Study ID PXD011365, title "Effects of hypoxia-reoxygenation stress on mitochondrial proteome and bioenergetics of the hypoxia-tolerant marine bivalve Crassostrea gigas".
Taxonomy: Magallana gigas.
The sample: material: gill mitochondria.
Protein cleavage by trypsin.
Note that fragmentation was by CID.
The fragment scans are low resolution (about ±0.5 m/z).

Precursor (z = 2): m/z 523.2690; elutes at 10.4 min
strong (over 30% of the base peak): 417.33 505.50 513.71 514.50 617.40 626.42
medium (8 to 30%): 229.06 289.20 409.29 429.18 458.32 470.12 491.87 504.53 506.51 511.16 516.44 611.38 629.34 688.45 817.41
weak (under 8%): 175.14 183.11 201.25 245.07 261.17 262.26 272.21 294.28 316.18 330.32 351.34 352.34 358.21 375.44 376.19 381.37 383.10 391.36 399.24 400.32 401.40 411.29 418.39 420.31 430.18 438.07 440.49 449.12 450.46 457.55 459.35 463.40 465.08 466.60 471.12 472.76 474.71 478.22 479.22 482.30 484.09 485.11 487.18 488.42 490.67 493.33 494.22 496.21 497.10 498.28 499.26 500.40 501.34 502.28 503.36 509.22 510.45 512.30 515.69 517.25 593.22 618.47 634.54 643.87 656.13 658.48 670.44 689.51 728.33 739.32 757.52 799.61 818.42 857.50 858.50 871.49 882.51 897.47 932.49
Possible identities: {"IDEATVQNR": "almost certain, 99%"}
Monoisotopic mass: 1044.5200 Da | Precursor error: +3.3 ppm | Intensity explained: 50% | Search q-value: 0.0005 | Species: Magallana gigas | Residues the ladder does not order: none
Ions assigned: 175.14 is y1+; 201.25 is a2+; 229.06 is b2+; 272.21 is y2-NH3+; 289.20 is y2+; 358.21 is b3+; 399.24 is y3-H2O+; 409.29 is y7++; 411.29 is b4-H2O+; 417.33 is y3+; 418.39 is y3+ isotope; 429.18 is b4+; 430.18 is b4+ isotope; 514.50 is parent-H2O++; 516.44 is y4+; 517.25 is y4+ isotope; 611.38 is b6-H2O+; 617.40 is y5+; 618.47 is y5+ isotope; 629.34 is b6+; 670.44 is y6-H2O+; 688.45 is y6+; 689.51 is y6+ isotope; 817.41 is y7+; 818.42 is y7+ isotope; 871.49 is b8+; 932.49 is y8+